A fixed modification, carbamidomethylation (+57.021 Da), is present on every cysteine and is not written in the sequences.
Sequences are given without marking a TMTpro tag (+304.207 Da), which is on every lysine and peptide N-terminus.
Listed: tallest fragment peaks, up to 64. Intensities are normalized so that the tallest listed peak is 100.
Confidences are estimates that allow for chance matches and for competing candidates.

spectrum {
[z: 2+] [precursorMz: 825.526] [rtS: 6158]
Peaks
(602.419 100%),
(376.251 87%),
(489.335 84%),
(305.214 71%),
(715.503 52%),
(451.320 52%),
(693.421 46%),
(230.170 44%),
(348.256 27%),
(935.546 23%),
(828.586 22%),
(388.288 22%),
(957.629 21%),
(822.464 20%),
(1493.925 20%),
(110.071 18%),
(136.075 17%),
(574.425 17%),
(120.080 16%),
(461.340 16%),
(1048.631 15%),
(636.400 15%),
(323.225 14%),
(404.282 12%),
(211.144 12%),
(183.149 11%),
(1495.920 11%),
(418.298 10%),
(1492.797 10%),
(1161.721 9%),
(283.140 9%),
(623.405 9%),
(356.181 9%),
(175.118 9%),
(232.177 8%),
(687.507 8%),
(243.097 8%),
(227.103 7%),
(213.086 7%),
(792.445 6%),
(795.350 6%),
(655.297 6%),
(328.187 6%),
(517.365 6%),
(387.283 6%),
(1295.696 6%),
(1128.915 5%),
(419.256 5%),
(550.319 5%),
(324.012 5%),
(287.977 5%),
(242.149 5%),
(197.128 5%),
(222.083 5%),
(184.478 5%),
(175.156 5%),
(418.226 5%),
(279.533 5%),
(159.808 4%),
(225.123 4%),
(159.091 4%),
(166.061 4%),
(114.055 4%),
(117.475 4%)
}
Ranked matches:
  ALLILEGGQK, confident
PTMs: only the fixed ones; Formula: C63[13C]14H134N14[15N]4O20; Calculated monoisotopic mass: 1649.0373 Da; Intensity explained: 63%; Bonds covered: 8 of 9; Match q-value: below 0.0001; Order taken from the database: G8-Q9
Annotated peaks: 305.214 [tag ion], 348.256 [a1], 376.251 [b1], 451.320 [y1], 461.340 [a2], 489.335 [b2], 574.425 [a3], 602.419 [b3], 636.400 [y3], 687.507 [a4], 693.421 [y4], 715.503 [b4], 822.464 [y5], 828.586 [b5], 935.546 [y6], 957.629 [b6], 1048.631 [y7], 1161.721 [y8]

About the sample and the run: The sample was obtained from Mus musculus. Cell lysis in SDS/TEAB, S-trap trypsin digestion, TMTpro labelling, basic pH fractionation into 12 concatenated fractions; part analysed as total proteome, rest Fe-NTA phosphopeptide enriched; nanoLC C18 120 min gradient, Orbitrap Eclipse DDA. Conditions of this sample: material: chondrocytes; extract: total protein (unenriched); fraction: 06. Digestion protease: trypsin.